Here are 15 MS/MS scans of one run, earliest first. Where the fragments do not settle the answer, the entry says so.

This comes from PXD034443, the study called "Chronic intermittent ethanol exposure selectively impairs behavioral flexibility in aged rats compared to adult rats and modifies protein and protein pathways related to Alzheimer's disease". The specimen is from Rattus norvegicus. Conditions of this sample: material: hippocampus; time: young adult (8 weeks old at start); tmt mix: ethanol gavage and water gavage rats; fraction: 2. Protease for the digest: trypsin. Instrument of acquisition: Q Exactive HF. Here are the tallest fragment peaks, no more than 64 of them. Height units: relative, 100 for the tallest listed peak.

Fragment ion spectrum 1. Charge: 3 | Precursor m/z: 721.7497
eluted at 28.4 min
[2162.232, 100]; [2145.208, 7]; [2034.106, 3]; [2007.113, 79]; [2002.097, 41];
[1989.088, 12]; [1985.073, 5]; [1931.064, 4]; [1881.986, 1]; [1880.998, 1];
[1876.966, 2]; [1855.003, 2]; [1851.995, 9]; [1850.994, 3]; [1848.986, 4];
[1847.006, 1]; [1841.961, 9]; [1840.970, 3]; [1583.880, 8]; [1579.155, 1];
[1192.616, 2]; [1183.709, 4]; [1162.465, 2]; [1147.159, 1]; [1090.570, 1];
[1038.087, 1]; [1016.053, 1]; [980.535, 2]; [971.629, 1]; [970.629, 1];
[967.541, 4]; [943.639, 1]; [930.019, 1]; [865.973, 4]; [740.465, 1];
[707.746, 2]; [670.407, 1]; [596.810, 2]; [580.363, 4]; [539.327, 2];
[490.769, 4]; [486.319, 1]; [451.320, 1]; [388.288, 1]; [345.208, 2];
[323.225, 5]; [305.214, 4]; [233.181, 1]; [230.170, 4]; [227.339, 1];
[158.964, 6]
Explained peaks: y1 +K[TMTpro] (451.320), y2 +E (580.363), y5 +RED (980.535), y5^2 (490.769), y7 +PD (1192.616), y7^2 (596.810), b2 +[TMTpro]-PH (539.327), b3 +K[TMTpro] (971.629), b3^2 (486.319), b5 +PD (1183.709), b6^2 +R (670.407), b8 +ED (1583.880), a3 (943.639), whole tag (305.214)
Ranking:
- [TMTpro]-PHK[TMTpro]PDREDEK[TMTpro] [85%]

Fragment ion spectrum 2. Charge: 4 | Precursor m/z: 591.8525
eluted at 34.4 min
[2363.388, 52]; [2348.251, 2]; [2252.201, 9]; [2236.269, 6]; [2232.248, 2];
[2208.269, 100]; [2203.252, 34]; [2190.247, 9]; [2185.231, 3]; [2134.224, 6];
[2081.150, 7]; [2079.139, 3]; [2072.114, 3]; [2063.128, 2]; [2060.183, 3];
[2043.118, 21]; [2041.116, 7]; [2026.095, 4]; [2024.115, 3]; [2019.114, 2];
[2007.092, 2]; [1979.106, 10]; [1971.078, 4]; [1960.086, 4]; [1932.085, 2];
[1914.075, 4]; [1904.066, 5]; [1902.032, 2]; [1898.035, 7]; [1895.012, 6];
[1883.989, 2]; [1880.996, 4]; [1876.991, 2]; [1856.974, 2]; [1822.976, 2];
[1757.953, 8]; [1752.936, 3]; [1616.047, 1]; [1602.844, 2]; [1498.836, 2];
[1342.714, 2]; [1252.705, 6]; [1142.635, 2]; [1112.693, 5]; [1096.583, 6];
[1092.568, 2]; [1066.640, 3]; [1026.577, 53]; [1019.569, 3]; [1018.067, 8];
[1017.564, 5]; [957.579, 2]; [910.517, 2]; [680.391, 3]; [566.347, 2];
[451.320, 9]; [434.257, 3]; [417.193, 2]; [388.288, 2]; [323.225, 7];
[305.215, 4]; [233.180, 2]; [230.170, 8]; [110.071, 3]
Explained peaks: y1 +K[TMTpro] (451.320), y2 +D (566.347), y3 +N (680.391), y4 +K[TMTpro] (1112.693), y8 (1498.836), b1 +[TMTpro]-Q[Deamidated] (434.257), b4 +K[TMTpro]AE (1066.640), b6 +AD (1252.705), b9 +K[TMTpro]ND (1914.075), whole tag (305.215)
Ranking:
- [TMTpro]-Q[Deamidated]K[TMTpro]AEADK[TMTpro]NDK[TMTpro] [90%]

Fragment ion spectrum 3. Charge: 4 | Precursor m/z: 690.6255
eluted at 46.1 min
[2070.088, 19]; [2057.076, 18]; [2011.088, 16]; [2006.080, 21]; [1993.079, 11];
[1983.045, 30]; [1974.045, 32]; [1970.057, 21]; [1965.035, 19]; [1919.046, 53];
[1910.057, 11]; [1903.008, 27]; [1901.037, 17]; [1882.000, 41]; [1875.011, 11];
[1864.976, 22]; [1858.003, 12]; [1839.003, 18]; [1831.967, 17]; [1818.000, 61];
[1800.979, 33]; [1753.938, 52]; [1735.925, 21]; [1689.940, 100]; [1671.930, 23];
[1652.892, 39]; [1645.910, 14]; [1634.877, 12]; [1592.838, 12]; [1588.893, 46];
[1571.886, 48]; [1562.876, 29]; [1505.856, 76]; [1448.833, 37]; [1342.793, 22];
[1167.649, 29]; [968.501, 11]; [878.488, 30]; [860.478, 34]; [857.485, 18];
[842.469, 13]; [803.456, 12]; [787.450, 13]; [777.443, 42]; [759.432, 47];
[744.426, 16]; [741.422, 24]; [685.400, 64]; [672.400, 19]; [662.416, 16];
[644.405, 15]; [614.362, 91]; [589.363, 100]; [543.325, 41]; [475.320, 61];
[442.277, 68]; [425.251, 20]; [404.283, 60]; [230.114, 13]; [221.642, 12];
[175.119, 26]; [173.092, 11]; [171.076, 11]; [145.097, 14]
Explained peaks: y1 +R (175.119), y4 +PAV (442.277), y4^2 (221.642), y5 +T (543.325), y6 +A (614.362), y7 +A (685.400), y9 +AT (857.485), y13 (1167.649), y15 +PR[Dimethyl] (1448.833), y16 +G (1505.856), y17 +M[Oxidation] (1652.892), y18 +T (1753.938), y19 +Q (1882.000), y20 +T (1983.045), y21 +S (2070.088), b1 +[TMTpro]-V (404.283), b2 +A (475.320), b3 +N (589.363), b5 +TS (777.443), b6 +T (878.488), b12 (1592.838), b15 +PAA (1831.967), b16 +A (1903.008), b17 +A (1974.045), y4-NH3 (425.251), y16-H2O^2 (744.426), y17-CH4SO (1588.893), y17-H2O (1634.877), y18-CH4SO (1689.940), y18-H2O (1735.925), y19-CH4SO (1818.000), y19-NH3 (1864.976), y20-CH4SO (1919.046), y20-H2O (1965.035), y21-CH4SO (2006.080), b4-H2O (672.400), b5-H2O (759.432), b6-H2O (860.478), b16-CH4SO (1839.003), b18-CH4SO (2011.088), b18-H2O (2057.076), a16 (1875.011), AT-CO internal (145.097), AT internal (173.092), TQ internal (230.114)
Ranking:
- [TMTpro]-VANTSTQTM[Oxidation]GPR[Dimethyl]PAAAATAATPAVR [80%]

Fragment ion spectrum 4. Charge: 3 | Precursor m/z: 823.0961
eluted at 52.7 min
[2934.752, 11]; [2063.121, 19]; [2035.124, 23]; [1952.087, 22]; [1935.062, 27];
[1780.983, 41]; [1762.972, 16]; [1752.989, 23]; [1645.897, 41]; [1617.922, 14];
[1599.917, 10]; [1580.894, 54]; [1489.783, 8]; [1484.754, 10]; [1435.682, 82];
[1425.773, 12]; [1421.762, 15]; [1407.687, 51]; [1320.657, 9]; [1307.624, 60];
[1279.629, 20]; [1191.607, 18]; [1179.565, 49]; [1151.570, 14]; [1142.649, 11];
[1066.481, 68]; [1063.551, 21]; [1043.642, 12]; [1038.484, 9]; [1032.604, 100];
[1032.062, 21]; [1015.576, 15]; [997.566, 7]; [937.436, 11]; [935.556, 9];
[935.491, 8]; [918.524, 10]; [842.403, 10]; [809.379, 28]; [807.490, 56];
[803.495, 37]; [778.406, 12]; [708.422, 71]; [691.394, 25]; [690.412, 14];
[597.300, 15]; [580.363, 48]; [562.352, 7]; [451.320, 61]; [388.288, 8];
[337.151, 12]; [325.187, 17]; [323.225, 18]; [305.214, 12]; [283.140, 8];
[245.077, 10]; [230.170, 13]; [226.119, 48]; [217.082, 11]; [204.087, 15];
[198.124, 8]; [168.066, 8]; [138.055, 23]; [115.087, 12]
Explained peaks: y1 +K[TMTpro] (451.320), y2 +E (580.363), y3 +Q (708.422), y4 +V (807.490), y5 +Q (935.556), y6 +P (1032.604), b2 +DE (245.077), b5 +PVR (597.300), b7 +PD (809.379), b8 +Q (937.436), b9 +E (1066.481), b10 +L (1179.565), b11 +Q (1307.624), b12 +Q (1435.682), y2-H2O (562.352), y3-H2O (690.412), y3-NH3 (691.394), y5-NH3 (918.524), y6-NH3 (1015.576), y7-H2O (1142.649), a2 (217.082), a9 (1038.484), a10 (1151.570), a11 (1279.629), a12 (1407.687), QP-CO internal (198.124), QP internal (226.119), PQV internal (325.187), whole tag (305.214)
Ranking:
- DEPVRPDQELQQPQVQEK[TMTpro] [99%]

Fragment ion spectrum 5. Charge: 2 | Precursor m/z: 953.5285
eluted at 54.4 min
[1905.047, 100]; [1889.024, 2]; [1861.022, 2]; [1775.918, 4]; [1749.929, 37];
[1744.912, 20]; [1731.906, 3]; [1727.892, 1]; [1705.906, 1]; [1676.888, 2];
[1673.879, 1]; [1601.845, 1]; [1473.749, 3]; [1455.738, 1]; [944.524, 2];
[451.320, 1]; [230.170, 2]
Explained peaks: y1 +K[TMTpro] (451.320), b12 (1455.738), prec-H2O^2 (944.524)
Ranking:
- [TMTpro]-GTGAAQLTVNSEK[TMTpro] and a sodium ion in place of a proton (+21.982 Da), position not fixed by the fragments [40%]

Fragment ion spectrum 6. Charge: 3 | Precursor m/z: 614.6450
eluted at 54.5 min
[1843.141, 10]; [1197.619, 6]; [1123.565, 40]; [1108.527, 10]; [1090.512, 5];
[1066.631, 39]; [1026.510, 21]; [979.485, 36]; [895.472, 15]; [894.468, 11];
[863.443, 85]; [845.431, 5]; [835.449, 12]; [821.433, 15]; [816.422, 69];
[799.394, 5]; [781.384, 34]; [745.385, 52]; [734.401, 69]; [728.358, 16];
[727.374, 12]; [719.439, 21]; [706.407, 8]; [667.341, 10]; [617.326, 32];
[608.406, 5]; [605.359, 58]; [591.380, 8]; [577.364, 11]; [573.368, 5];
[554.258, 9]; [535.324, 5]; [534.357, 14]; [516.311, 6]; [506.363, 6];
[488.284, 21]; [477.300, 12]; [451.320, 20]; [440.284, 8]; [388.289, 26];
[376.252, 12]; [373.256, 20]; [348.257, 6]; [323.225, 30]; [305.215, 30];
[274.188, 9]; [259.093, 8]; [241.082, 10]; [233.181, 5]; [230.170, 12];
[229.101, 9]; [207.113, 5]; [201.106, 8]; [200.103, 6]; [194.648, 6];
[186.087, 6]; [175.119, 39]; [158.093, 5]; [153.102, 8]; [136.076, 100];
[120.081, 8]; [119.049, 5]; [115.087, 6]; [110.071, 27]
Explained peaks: y1 +R (175.119), y2 +V (274.188), y3 +V (373.256), y4 +D (488.284), y5 +Q[Deamidated] (617.326), y6 +Q (745.385), y7 +A (816.422), y8 +Y (979.485), y9 +E (1108.527), b1 +[TMTpro]-A (376.252), b2 +T (477.300), b4 +GA (605.359), b5 +E (734.401), b6 +E (863.443), b7 +Y (1026.510), y1-NH3 (158.093), y6-H2O (727.374), y6-NH3 (728.358), y7-NH3 (799.394), y9-H2O (1090.512), b3-H2O (516.311), b6-H2O (845.431), a1 (348.257), a4 (577.364), a5 (706.407), a6 (835.449), AQ internal (200.103), EE-H2O internal (241.082), EE internal (259.093), imm. Y (136.076), whole tag (305.215)
Ranking:
- [TMTpro]-ATGAEEYAQQ[Deamidated]DVVR [99%]

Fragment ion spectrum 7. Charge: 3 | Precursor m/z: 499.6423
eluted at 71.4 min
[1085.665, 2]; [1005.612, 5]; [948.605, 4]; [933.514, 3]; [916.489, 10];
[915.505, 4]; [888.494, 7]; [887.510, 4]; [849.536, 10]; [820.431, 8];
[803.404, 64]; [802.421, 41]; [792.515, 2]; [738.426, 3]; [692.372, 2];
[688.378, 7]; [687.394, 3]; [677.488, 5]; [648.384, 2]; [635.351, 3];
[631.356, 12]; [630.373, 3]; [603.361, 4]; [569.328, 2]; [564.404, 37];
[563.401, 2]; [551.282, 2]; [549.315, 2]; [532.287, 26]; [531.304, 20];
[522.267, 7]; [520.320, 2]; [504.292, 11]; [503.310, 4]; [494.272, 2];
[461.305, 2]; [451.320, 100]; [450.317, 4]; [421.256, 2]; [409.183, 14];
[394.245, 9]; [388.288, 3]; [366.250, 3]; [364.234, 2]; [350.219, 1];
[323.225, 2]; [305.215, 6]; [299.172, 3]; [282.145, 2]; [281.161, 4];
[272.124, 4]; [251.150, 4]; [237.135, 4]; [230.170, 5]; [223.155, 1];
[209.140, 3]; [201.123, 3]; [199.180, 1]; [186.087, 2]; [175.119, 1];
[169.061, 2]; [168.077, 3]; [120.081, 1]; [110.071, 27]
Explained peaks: y1 +K[TMTpro] (451.320), y2 +I (564.404), y3 +I (677.488), y4 +D (792.515), y5 +G (849.536), y6 +V (948.605), y7 +H (1085.665), b2 +QG (186.087), b3 +L (299.172), b5 +LH (549.315), b6 +V (648.384), b8 +GD (820.431), b9 +I (933.514), b2-H2O (168.077), b2-NH3 (169.061), b3-H2O (281.161), b3-NH3 (282.145), b4-H2O (394.245), b5-H2O (531.304), b5-NH3 (532.287), b6-H2O (630.373), b6-NH3 (631.356), b7-H2O (687.394), b7-NH3 (688.378), b8-H2O (802.421), b8-NH3 (803.404), b9-H2O (915.505), b9-NH3 (916.489), HV-CO internal (209.140), LH-CO internal (223.155), HV internal (237.135), LH internal (251.150), VGD internal (272.124), LHV internal (350.219), LLH internal (364.234), HVGD internal (409.183), GLLH internal (421.256), imm. H (110.071), whole tag (305.215)
Ranking:
- QGLLHVGDIIK[TMTpro] [99%]

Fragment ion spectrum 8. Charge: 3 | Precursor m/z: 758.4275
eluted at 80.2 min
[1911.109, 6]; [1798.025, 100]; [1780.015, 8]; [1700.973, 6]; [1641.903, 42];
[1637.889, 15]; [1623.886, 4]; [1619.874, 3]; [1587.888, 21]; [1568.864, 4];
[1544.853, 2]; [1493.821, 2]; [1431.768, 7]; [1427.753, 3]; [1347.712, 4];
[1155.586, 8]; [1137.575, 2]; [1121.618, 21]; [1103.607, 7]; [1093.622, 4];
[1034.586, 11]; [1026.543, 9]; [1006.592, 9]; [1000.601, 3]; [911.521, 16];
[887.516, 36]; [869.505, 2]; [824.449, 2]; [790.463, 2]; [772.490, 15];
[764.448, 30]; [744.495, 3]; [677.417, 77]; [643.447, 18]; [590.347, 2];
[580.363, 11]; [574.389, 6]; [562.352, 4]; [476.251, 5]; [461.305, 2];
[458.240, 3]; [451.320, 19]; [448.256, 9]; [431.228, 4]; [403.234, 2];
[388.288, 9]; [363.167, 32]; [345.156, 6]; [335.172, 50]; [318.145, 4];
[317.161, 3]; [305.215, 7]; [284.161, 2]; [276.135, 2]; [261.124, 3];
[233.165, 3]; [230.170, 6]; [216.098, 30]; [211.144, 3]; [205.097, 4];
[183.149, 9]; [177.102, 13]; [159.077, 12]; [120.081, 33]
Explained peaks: y1 +K[TMTpro] (451.320), y2 +E (580.363), y3 +P (677.417), y4 +S (764.448), y5 +F (911.521), y6 +D (1026.543), y7 +E (1155.586), y8 +K[TMTpro] (1587.888), y9 +I (1700.973), y10 +P (1798.025), y11 +I (1911.109), y14^2 +AGF (1093.622), b2 +SA (159.077), b3 +G (216.098), b4 +F (363.167), b5 +I (476.251), y2-H2O (562.352), y7-H2O (1137.575), y10-H2O (1780.015), b4-H2O (345.156), b5-H2O (458.240), a4 (335.172), a5 (448.256), GF-CO internal (177.102), IP-CO internal (183.149), GF internal (205.097), IP internal (211.144), AGF internal (276.135), PIK[TMTpro] internal (643.447), PIK[TMTpro]E internal (772.490), IK[TMTpro]ED internal (790.463), K[TMTpro]EDF internal (824.449), PIK[TMTpro]ED internal (887.516), PIK[TMTpro]EDF internal (1034.586), imm. F (120.081), whole tag (305.215)
Ranking:
- SAGFIPIK[TMTpro]EDFSPEK[TMTpro] [99%]

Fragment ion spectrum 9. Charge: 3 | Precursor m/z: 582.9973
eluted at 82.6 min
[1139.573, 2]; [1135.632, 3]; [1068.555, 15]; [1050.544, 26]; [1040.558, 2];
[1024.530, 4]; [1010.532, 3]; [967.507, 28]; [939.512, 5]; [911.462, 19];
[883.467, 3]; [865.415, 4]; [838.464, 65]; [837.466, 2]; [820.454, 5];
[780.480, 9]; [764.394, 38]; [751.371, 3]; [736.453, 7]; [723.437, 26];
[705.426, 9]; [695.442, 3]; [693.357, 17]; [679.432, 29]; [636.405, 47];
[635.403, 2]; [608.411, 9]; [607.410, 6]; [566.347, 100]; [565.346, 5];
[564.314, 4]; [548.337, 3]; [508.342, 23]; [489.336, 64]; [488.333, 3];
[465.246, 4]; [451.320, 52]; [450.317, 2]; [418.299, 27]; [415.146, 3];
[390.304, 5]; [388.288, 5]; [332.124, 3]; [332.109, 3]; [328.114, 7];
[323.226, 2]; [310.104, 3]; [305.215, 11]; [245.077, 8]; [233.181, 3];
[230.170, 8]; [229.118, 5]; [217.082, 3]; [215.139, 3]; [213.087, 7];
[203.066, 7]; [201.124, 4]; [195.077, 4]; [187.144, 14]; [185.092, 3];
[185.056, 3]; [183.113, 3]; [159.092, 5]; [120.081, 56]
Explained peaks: y1 +K[TMTpro] (451.320), y2 +D (566.347), y3 +L (679.432), y4 +T (780.480), b1 +[TMTpro]-L (418.299), b2 +A (489.336), b3 +F (636.405), b4 +S (723.437), b5 +D (838.464), b6 +E (967.507), b7 +T (1068.555), y2-H2O (548.337), b4-H2O (705.426), b5-H2O (820.454), b7-H2O (1050.544), a1 (390.304), a3 (608.411), a4 (695.442), a6 (939.512), a7 (1040.558), SD-H2O internal (185.056), TL-CO internal (187.144), LD-CO internal (201.124), SD internal (203.066), TL internal (215.139), DE-CO internal (217.082), LD internal (229.118), DE internal (245.077), SDE internal (332.109), imm. F (120.081), whole tag (305.215)
Ranking:
- [TMTpro]-LAFSDETLDK[TMTpro] [99%]

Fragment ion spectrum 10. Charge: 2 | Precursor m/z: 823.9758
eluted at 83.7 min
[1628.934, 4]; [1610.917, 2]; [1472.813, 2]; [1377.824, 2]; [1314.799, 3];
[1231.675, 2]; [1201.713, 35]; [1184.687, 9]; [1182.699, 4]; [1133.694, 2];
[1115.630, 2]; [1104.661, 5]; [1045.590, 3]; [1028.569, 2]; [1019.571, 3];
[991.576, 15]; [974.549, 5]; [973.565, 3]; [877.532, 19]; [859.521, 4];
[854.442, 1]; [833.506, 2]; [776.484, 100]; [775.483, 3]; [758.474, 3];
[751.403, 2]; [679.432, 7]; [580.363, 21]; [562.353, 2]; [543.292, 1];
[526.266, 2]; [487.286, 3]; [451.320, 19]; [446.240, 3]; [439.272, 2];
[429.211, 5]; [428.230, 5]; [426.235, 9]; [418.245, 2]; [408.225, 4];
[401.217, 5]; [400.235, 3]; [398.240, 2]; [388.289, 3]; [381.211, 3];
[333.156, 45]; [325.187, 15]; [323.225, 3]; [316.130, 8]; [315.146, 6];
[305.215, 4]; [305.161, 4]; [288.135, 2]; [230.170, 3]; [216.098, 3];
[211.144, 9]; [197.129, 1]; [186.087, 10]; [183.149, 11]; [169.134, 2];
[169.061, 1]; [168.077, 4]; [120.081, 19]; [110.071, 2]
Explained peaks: y1 +K[TMTpro] (451.320), y2 +E (580.363), y3 +V (679.432), y4 +P (776.484), y5 +T (877.532), y6 +N (991.576), y7 +L (1104.661), y8 +P (1201.713), y9 +L (1314.799), b2 +QG (186.087), b3 +F (333.156), b4 +L (446.240), b5 +P (543.292), y2-H2O (562.353), y4-H2O (758.474), y5-H2O (859.521), y6-H2O (973.565), y6-NH3 (974.549), y6-H2O^2 (487.286), y8-NH3 (1184.687), b2-H2O (168.077), b2-NH3 (169.061), b3-H2O (315.146), b3-NH3 (316.130), b4-H2O (428.230), b4-NH3 (429.211), b5-NH3 (526.266), b8-NH3 (854.442), a3 (305.161), a4 (418.245), PV-CO internal (169.134), LP-CO internal (183.149), PV internal (197.129), LP internal (211.144), NT internal (216.098), PLN internal (325.187), PLNT internal (426.235), imm. F (120.081), whole tag (305.215)
Ranking:
- QGFLPLNTPVEK[TMTpro] [99%]

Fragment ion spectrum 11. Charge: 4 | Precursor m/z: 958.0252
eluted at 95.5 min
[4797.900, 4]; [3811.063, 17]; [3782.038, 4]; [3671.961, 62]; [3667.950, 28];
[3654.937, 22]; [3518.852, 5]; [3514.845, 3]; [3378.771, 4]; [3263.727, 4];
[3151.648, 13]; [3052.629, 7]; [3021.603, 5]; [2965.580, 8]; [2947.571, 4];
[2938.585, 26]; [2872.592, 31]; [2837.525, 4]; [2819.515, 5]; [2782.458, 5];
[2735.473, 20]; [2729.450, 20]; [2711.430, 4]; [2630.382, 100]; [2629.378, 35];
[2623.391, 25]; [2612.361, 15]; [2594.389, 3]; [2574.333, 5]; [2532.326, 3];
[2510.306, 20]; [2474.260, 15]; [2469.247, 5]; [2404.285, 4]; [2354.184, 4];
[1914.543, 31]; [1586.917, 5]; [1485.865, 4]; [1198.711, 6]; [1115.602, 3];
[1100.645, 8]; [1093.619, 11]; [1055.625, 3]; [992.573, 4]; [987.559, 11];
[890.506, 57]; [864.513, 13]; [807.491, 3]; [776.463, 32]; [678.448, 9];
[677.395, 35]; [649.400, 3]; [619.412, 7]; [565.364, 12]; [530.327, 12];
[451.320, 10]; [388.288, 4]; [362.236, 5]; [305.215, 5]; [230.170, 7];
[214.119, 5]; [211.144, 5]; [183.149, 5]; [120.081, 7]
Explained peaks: y1 +K[TMTpro] (451.320), y2 +N (565.364), y3 +L (678.448), y4 +E (807.491), y5 +G (864.513), y6 +Q (992.573), y7 +T (1093.619), y15 (2404.285), y17 +PE (2630.382), y18 +V (2729.450), b1 +[TMTpro]-G (362.236), b3 +PA (530.327), b4 +F (677.395), b5 +V (776.463), b6 +N (890.506), b7 +P (987.559), b8 +L (1100.645), b17 (2510.306), b18 +L (2623.391), b20 +IT (2837.525), b21 +Q (2965.580), b23 +GE (3151.648), b25 +LN (3378.771), y17-H2O (2612.361), y18-H2O (2711.430), b20-H2O (2819.515), b21-H2O (2947.571), a4 (649.400), PL-CO internal (183.149), PL internal (211.144), VN internal (214.119), imm. F (120.081), whole tag (305.215)
Ranking:
- [TMTpro]-GPAFVNPLVPENK[TMTpro]EEEELITQGELNK[TMTpro] and a sodium ion in place of a proton (+21.982 Da), position not fixed by the fragments [90%]

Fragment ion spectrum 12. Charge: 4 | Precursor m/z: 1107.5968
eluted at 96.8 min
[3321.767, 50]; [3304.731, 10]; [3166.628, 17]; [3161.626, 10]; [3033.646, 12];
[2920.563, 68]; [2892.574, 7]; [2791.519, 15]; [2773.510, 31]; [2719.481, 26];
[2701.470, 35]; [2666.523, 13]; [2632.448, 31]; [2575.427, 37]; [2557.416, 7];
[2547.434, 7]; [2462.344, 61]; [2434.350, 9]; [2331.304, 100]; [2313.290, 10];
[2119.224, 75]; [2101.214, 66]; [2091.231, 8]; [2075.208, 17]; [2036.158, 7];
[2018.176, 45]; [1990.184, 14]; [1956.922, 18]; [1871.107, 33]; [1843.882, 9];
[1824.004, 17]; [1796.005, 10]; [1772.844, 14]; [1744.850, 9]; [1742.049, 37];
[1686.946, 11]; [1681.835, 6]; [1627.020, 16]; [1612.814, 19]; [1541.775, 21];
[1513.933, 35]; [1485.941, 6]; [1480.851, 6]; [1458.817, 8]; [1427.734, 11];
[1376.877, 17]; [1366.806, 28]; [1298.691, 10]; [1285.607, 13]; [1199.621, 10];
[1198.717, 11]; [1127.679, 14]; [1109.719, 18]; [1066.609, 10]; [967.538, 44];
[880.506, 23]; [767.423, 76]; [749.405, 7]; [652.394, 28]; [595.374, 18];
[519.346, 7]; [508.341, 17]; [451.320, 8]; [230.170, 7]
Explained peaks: y1 +K[TMTpro] (451.320), y2 +G (508.341), y3 +S (595.374), y4 +G (652.394), y5 +N[Deamidated] (767.423), y6 +L (880.506), y7 +S (967.538), y8 +V (1066.609), b2 +[TMTpro]-TI (519.346), b5 +GTK[TMTpro] (1109.719), b8 +PVA (1376.877), b9 +H (1513.933), b10 +I (1627.020), b11 +D (1742.049), y5-H2O (749.405), b16-NH3 (2313.290), b18-NH3 (2557.416), b20-NH3 (2701.470), a9 (1485.941)
Ranking:
- [TMTpro]-TIGTK[TMTpro]PVAHIDQFTPDMLGSAELAEEVSLN[Deamidated]GSGK[TMTpro] selected as M+1 [90%]

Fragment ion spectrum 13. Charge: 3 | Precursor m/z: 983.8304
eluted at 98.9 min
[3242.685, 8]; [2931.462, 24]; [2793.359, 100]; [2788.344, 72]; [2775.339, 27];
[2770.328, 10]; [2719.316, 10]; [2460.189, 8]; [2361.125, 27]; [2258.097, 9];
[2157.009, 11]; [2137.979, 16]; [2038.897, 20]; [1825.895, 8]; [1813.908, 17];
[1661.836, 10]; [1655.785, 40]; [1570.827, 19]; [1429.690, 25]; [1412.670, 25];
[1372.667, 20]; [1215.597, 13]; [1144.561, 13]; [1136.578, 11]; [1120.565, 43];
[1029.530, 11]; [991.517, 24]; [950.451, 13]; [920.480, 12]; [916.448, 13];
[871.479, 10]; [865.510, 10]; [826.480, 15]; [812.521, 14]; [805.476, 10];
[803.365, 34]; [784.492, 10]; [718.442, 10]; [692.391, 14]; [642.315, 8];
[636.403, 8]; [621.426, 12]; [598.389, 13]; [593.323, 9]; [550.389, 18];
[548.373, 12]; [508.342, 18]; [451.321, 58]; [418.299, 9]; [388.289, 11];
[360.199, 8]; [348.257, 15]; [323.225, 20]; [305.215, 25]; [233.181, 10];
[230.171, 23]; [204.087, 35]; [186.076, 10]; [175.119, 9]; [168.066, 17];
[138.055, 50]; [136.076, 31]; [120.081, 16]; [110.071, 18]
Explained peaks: y1 +K[TMTpro] (451.321), y2 +F (598.389), y4 +TL (812.521), y12 (1813.908), y16 (2258.097), b3 +[TMTpro]-SSN (593.323), b4 +V (692.391), b5 +L (805.476), b8 +SED (1136.578), b15 (2038.897), b16 +V (2137.979), imm. F (120.081), imm. Y (136.076), whole tag (305.215)
Ranking:
- [TMTpro]-SSNVLSEDQDSYLC[Carbamidomethyl]NVTLFK[TMTpro] with a sodium ion in place of a proton (+21.982 Da); the site is not settled [40%]

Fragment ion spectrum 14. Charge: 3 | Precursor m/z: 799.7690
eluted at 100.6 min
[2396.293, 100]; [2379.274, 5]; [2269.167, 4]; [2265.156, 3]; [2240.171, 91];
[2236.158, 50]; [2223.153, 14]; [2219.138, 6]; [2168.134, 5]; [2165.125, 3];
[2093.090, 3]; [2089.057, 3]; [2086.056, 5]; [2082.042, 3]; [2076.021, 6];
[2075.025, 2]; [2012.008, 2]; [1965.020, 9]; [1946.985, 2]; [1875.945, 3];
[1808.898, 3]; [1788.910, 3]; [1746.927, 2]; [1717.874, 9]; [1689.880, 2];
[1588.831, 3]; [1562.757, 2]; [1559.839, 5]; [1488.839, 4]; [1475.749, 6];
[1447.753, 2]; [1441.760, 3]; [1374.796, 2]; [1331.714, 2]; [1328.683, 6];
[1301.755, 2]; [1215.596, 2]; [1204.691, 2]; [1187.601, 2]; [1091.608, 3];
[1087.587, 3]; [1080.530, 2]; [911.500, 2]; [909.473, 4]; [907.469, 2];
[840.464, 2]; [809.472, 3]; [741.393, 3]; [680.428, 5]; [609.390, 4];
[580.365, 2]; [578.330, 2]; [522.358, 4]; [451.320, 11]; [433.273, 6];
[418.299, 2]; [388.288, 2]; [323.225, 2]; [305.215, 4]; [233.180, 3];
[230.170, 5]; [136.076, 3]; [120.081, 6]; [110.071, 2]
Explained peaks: no assignments
Ranking: no confident match

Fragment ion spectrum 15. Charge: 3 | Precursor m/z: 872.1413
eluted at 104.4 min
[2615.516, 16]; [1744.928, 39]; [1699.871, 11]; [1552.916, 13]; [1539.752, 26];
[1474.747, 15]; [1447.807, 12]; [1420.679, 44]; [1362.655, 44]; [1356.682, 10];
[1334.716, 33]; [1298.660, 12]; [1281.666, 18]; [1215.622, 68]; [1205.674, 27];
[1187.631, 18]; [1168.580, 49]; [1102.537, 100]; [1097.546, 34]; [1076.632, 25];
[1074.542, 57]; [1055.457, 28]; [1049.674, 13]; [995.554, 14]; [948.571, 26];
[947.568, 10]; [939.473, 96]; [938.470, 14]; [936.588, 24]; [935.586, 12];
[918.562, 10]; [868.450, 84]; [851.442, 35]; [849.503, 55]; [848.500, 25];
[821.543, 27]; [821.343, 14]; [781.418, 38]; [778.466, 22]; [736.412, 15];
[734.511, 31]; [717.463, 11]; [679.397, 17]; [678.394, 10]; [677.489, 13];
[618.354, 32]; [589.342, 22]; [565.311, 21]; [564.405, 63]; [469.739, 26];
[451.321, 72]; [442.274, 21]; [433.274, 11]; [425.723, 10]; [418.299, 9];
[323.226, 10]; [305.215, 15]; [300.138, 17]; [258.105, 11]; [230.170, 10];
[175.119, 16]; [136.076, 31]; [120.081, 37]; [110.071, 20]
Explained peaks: y1 +K[TMTpro] (451.321), y2 +L (564.405), y3 +I (677.489), y4 +G (734.511), y5 +S (821.543), y6 +N (935.586), b1 +[TMTpro]-H (442.274), b2 +F (589.342), b3 +F (736.412), b5 +SD (938.470), b5^2 (469.739), y6-NH3 (918.562), imm. H (110.071), imm. F (120.081), imm. Y (136.076), whole tag (305.215), y6 iso1 (936.588), b5 iso1 (939.473)
Ranking:
- [TMTpro]-HFFSDYLM[Oxidation]GFINSGILK[TMTpro] selected as M+1 [98%]